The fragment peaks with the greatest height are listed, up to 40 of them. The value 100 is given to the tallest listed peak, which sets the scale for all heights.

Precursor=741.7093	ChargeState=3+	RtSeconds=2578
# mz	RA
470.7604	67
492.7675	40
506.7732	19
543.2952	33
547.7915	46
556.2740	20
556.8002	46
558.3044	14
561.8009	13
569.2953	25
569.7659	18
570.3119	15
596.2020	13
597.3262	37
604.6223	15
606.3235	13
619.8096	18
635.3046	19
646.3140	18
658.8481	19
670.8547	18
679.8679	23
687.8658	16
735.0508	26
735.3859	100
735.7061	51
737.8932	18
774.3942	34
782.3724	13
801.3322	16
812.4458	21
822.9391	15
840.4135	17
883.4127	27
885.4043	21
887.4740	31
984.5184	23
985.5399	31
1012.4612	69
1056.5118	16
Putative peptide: LGLEKGDVQATVETFMEEVK (high)
PTMs: none
Molecular formula: C97H159N23O34S
Mass error: -3.6 ppm
Explained intensity: 41%
Backbone bonds with an ion: 7 of 19
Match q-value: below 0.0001
Protein: DNA-binding protein HU (BB050_01085, A0A1G5AT11)
Residues: 14-33
Residues the ladder does not order: L1-V8, A10-T11, M16-K20
Assignments: 470.7604 b9(2+), 547.7915 b11-H2O(2+), 556.2740 y9(2+), 556.8002 b11(2+), 597.3262 b12-H2O(2+), 606.3235 b12(2+), 635.3046 y5, 670.8547 b13(2+), 735.7061 precursor-H2O(3+), 782.3724 y6, 812.4458 b8, 883.4127 y7, 1012.4612 y8

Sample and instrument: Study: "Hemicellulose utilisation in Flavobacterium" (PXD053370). Sample origin: Flavobacterium sp. F52. Sample details: material: whole cells; medium: minimal A medium with glucose. Cleaved with trypsin. The peptides were measured on Orbitrap Fusion.